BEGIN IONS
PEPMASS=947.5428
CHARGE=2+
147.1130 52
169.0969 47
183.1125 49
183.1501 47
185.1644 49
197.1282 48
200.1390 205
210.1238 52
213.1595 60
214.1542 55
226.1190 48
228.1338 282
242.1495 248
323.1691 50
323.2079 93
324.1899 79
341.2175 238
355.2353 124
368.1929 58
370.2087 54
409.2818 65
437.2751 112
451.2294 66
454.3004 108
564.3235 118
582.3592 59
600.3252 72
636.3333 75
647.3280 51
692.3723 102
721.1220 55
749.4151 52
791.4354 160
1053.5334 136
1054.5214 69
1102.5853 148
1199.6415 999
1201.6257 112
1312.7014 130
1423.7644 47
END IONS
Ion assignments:
y1 +K 147.1130
y6 636.3333
y7 +L 749.4151
y10 +PQQ 1102.5853
y11 +P 1199.6415
y11++ 600.3252
b2 +QV 228.1338
b3 +I 341.2175
b4 +L 454.3004
b5 +Q 582.3592
y13-NH3 1423.7644
b2-H2O 210.1238
b3-H2O 323.2079
b3-NH3 324.1899
b4-NH3 437.2751
a2 200.1390
int VI-CO 185.1644
int VI 213.1595
int LQ-CO 214.1542
int PQ 226.1190
int LQ 242.1495
int PPQ 323.1691
int ILQ 355.2353
int QQL 370.2087
int PPQQ 451.2294
Peptide candidates: {"QVILQLPPQQLGAVFDK": "very strong"}
Modifications: none
Formula: C88H144N22O24
Error: -0.7 ppm
Explained intensity: 73%
Organism: Homo sapiens
Observed mass: 1893.071 Da
Cleavage: one end was not made by the enzyme

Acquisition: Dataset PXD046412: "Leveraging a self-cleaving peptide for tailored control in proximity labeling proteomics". Sample origin: Homo sapiens. The sample: material: cells; extract: streptavidin pull-down of biotinylated proteins. Proteolytic enzyme: trypsin. Data were collected on Q Exactive HF. Peaks come from MaxQuant's processed lists, in which most multiply charged fragments are given as 1+.